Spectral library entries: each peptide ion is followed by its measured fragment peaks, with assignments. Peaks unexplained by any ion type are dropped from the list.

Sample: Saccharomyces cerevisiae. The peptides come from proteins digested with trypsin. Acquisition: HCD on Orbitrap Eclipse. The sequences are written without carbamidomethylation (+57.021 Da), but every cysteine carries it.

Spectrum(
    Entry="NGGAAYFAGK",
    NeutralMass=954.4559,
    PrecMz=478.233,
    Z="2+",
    peaks={172.070: (47, "b(2)"), 204.133: (40, "y(2)"), 229.093: (45, "b(3)"), 275.171: (47, "y(3)"), 283.101: (26, "b(4)-NH3"), 421.218: (27, "y(9)²⁺"), 422.238: (64, "y(4)"), 585.302: (85, "y(5)"), 656.338: (100, "y(6)"), 727.373: (35, "y(7)"), 784.394: (66, "y(8)"), 841.419: (54, "y(9)")}
)
Conf.: confident, 99%

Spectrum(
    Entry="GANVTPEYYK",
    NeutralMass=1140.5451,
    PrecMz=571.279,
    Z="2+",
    peaks={173.128: (3, "internal VT-CO"), 186.087: (3, "internal AN"), 186.123: (21, "internal NV-CO"), 201.123: (4, "internal VT"), 214.118: (8, "internal NV"), 215.113: (2, "a(3)"), 227.102: (6, "internal PE"), 243.108: (33, "b(3)"), 297.155: (8, "internal NVT-H2O"), 310.175: (10, "y(2)"), 314.182: (17, "a(4)"), 315.168: (3, "internal NVT"), 328.149: (3, "internal TPE"), 342.176: (9, "b(4)"), 350.170: (3, "y(5)²⁺"), 390.165: (10, "internal PEY"), 415.230: (2, "a(5)"), 425.214: (2, "b(5)-H2O"), 426.198: (8, "b(5)-NH3"), 443.225: (8, "b(5)"), 473.238: (14, "y(3)"), 491.213: (6, "internal TPEY"), 498.244: (2, "y(8)-H2O²⁺"), 498.738: (2, "y(8)-NH3²⁺"), 553.229: (5, "internal PEYY"), 562.278: (5, "prec-H2O²⁺"), 562.775: (6, "prec-H2O²⁺ isotope"), 602.280: (6, "y(4)"), 681.320: (2, "y(5)-H2O"), 699.334: (88, "y(5)"), 782.370: (8, "y(6)-H2O"), 800.381: (100, "y(6)"), 881.434: (2, "y(7)-H2O"), 899.448: (22, "y(7)"), 996.465: (6, "y(8)-NH3"), 1013.491: (11, "y(8)")}
)
Conf.: confident, 99%